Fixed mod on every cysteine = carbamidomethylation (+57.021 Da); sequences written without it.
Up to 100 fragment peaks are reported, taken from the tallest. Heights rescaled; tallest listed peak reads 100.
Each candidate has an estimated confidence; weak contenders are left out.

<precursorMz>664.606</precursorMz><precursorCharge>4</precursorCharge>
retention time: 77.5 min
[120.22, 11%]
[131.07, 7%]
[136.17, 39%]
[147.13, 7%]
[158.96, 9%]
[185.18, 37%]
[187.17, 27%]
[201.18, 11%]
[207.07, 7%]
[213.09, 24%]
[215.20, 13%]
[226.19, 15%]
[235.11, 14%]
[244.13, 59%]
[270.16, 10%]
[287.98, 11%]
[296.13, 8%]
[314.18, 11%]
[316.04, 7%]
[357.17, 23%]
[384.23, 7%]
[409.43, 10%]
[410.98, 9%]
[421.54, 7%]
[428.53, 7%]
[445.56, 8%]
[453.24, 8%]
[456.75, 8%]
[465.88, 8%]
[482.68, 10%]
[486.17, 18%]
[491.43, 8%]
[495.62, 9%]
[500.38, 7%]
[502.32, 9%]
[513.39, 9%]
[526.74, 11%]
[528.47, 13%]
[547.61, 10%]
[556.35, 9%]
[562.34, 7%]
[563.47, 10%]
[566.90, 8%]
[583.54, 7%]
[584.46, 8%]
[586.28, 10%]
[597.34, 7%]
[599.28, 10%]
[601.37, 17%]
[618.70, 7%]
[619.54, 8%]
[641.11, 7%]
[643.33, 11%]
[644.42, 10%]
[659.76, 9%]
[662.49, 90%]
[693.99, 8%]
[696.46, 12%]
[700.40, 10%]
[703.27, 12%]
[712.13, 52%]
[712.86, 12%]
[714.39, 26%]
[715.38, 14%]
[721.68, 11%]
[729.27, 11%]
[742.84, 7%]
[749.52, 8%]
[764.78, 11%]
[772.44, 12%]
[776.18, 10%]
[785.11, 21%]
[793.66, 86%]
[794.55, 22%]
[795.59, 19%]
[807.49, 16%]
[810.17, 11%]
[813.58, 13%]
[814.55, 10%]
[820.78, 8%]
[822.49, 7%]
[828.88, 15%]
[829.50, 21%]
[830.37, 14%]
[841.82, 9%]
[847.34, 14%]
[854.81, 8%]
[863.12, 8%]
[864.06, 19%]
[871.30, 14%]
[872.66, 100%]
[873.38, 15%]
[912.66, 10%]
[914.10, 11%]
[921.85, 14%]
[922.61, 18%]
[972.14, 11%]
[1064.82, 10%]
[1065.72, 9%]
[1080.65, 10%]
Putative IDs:
  LVTLTADVVSAYVSNNHVQSAELPK, probability 0.99
Chemical formula: C117H191N31O39
Monoisotopic mass: 2654.3915 Da
Matched intensity: 44%
Bond coverage: 17 of 24
Protein match: MucR family transcriptional regulator (BK022_13620, A0A1S1P548)
Protein's organism: Methylorubrum extorquens
Precursor neutral mass: 2654.395 Da
Marked peaks: {"136.17": "imm Y", "147.13": "y1", "185.18": "a2", "213.09": "b2", "244.13": "y2", "296.13": "b3-H2O", "314.18": "b3", "357.17": "y3", "486.17": "y4", "599.28": "b6", "618.70": "y11++", "662.49": "y12++", "712.13": "y13++", "714.39": "b7", "715.38": "b7 M+1", "772.44": "y7", "793.66": "y14++", "828.88": "y15++", "871.30": "y8", "872.66": "y16++", "921.85": "y17++"}

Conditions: The sample analysed here came from Methylorubrum extorquens PA1. The protease used was trypsin. Recorded with HCD fragmentation (instrument: Orbitrap Fusion). Low-resolution MS/MS; allow 0.5 m/z on fragment masses.